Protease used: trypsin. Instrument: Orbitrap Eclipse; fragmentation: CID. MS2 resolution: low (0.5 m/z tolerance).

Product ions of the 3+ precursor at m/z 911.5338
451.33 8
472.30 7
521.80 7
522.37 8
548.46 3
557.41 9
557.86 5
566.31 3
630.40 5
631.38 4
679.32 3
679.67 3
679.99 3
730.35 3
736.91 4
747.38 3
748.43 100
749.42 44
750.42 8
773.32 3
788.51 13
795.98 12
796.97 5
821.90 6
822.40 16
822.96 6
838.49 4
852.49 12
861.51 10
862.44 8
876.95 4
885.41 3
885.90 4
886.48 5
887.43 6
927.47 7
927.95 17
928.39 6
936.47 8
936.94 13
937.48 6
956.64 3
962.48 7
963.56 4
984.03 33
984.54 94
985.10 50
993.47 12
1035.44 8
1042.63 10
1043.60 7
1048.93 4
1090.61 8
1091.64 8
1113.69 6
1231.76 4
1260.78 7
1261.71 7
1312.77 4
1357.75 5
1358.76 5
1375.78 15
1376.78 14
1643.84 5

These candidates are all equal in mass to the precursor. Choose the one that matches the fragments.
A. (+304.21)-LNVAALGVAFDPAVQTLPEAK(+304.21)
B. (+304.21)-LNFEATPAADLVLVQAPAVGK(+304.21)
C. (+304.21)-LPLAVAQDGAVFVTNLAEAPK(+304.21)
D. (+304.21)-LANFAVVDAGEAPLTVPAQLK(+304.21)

(+304.21)-LNVAALGVAFDPAVQTLPEAK(+304.21), listed as A.

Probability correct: 0.99
What each peak is: 748.43 y4, 984.54 b17-H2O^2, 749.42 y4 M+1, 822.40 b14^2, 1375.78 b11, 1376.78 b11 M+1, 936.94 b16^2, 993.47 b17^2, 1042.63 b8, 861.51 y5, 557.41 b9^2, 1090.61 y7, 522.37 y2, 451.33 y1, 927.47 b16-H2O^2, 1043.60 b8 M+1, 962.48 y6, 1113.69 b9, 963.56 y6 M+1, 876.95 b15-H2O^2, 773.32 b5, 730.35 y4-H2O